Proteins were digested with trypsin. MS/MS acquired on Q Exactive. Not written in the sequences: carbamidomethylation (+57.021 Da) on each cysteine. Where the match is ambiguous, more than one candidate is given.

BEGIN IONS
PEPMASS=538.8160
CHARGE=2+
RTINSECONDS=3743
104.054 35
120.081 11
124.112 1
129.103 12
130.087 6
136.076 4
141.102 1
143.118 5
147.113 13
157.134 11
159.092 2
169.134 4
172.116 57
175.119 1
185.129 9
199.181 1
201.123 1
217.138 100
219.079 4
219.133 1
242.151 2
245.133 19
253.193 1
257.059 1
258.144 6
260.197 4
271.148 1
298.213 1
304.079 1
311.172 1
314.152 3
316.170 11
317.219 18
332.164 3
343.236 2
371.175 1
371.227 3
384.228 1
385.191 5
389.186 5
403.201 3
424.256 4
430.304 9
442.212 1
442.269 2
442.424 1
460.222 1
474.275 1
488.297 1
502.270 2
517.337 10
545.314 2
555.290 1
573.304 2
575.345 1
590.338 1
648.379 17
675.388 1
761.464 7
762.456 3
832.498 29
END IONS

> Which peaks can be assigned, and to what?
Imm-M	104.054
y(1)-H2O+	129.103
y(1)-NH3+	130.087
y(1)+	147.113
internal-IA-CO	157.134
internal-IA	185.129
internal-SL	201.123
a(2)+	217.138
internal-MS	219.079
b(2)+	245.133
internal-SLG	258.144
y(2)+	260.197
internal-IAI	298.213
internal-IMS-H2O	314.152
b(3)+	316.170
y(3)+	317.219
internal-IMS	332.164
internal-SLGI	371.227
internal-MSLG	389.186
internal-AIMS	403.201
y(4)+	430.304
y(5)+	517.337
y(6)+	648.379
y(7)+	761.464
y(8)+	832.498

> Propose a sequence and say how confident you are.
1) MIAIMSLGIK	almost certain, 99%

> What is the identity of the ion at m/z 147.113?
The signal at m/z 147.113 corresponds to y(1)+, namely the last residue (K), charge 1+.

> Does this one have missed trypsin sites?
No.

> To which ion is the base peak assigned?
Ion: a(2)+. m/z: 217.138. Corresponds to the first 2 residues (MI), charge 1+, minus CO.

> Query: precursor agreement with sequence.
The computed m/z is 538.8140; the error is therefore +3.8 ppm.